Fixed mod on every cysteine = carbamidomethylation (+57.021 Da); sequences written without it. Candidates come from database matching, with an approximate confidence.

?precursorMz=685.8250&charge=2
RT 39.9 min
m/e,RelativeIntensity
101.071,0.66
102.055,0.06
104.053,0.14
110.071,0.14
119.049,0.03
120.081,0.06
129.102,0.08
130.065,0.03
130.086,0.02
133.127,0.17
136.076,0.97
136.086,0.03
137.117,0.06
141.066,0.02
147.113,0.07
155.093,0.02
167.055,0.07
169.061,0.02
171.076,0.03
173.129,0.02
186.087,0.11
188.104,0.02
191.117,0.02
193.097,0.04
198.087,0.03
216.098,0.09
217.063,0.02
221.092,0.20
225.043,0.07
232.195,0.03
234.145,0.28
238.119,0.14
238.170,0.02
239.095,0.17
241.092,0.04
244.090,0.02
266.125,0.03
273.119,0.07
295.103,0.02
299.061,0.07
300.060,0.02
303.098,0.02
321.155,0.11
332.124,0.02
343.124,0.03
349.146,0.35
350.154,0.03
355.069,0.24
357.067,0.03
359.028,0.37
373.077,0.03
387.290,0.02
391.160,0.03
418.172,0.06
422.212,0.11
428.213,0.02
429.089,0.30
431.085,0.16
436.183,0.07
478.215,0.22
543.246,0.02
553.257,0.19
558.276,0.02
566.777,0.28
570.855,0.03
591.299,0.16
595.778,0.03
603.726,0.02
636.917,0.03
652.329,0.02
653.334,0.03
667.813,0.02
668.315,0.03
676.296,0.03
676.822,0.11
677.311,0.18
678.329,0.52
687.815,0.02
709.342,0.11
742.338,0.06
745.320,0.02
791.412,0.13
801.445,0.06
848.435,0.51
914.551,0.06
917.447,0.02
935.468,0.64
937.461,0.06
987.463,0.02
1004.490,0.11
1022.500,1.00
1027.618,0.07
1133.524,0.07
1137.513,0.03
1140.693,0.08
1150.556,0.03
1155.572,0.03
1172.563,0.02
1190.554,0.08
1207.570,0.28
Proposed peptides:
  YGQSSGLSLEDSK [secure, 99%]
PTMs: none; Mass error: -0.5 ppm; Matched intensity: 63%; From protein: Putative Polycomb group protein ASXL2 (ASXL2, Q76L83); Location: 378-390; Organism: Homo sapiens; Measured neutral mass: 1369.635 Da; Order not shown by the fragments: E10-D11
Fragment matches:
147.113: y1
234.145: y2
478.215: y4
591.299: y5
678.329: y6
791.412: y7
848.435: y8
935.468: y9
1022.500: y10
1150.556: y11
1207.570: y12
221.092: b2
436.183: b4
1137.513: b11
129.102: y1-H2O
130.086: y1-NH3
1004.490: y10-H2O
1133.524: y11-NH3
566.777: y11-H2O++
1190.554: y12-NH3
595.778: y12-NH3++
332.124: b3-NH3
418.172: b4-H2O
676.296: b7-NH3
193.097: a2
321.155: a3
676.822: precursor-H2O++
677.311: precursor-NH3++
186.087: GQ internal
188.104: QS-CO internal
198.087: QS-H2O internal
216.098: QS internal
273.119: GQS internal
101.071: immonium Q
102.055: immonium E
136.076: immonium Y

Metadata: The origin of the sample is Homo sapiens. Peptide fragmentation: HCD.